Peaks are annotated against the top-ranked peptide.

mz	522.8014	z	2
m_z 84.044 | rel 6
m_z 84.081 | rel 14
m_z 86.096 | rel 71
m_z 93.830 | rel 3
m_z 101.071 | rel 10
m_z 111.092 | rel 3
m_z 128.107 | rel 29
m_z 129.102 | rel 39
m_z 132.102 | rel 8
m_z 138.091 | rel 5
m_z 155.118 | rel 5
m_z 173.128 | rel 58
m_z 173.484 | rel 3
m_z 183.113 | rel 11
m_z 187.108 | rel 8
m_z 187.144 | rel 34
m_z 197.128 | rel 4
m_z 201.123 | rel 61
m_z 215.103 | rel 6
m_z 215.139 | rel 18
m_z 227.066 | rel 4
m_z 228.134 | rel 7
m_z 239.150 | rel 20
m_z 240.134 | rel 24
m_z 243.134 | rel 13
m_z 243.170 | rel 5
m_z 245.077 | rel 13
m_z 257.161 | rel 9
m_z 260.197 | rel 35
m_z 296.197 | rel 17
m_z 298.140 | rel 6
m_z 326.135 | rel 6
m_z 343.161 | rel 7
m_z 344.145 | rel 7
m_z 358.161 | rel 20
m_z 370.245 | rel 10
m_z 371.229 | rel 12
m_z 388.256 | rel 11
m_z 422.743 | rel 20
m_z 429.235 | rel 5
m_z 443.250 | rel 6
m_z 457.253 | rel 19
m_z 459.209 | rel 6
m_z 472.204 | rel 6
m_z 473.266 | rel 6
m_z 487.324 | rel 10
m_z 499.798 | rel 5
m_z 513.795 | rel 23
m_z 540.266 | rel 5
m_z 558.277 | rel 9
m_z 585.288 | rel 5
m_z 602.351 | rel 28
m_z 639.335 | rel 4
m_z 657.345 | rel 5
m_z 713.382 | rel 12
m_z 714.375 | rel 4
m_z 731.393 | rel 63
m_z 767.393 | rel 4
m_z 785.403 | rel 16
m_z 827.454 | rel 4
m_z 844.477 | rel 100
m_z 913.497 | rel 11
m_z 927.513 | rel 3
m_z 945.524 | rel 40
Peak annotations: y1 +L (132.102); y2 +K (260.197); y3 +Q (388.256); y4 +V (487.324); y5 +D (602.351); y6 +E (731.393); y7 +I (844.477); y7^2 (422.743); y8 +T (945.524); y8^2 (473.266); b2 +VT (201.123); b4 +IE (443.250); b5 +D (558.277); b6 +V (657.345); b7 +Q (785.403); b8 +K (913.497); b8^2 (457.253); y2-NH3 (243.170); y3-H2O (370.245); y3-NH3 (371.229); y6-H2O (713.382); y7-NH3 (827.454); y8-H2O (927.513); b2-H2O (183.113); b3-H2O (296.197); b5-H2O (540.266); b6-H2O (639.335); b7-H2O (767.393); a2 (173.128); p-H2O^2 (513.795); internal DV-CO (187.108); internal TI-CO (187.144); internal TI-H2O (197.128); internal DV (215.103); internal TI (215.139); internal ED-H2O (227.066); internal VQ (228.134); internal IE (243.134); internal ED (245.077); internal QK (257.161); internal EDV-H2O (326.135); internal DVQ (343.161); internal EDV (344.145); internal IED (358.161); internal TIED (459.209); internal EDVQ (472.204); immonium E-H2O (84.044); immonium K-NH3 (84.081); immonium L/I (86.096); immonium Q (101.071)
Top candidate: VTIEDVQKL (99%)
Mods: none; Calculated mass: 1043.5863 Da; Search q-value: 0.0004; Precursor neutral mass: 1043.588 Da

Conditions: The biological material was derived from Homo sapiens. Sample conditions: run type: fraction series; strain: SK-N-MC expressing HLA-A*02:01; material: cells; health: Ewing sarcoma; treatment: interferon gamma; dose: 100 IU/mL; time: 24 h; extract: HLA class I peptides (bb7.2 immunoprecipitation); fraction: 8. No protease was used to prepare these peptides. Spectra were acquired by HCD fragmentation; the instrument was Orbitrap Fusion.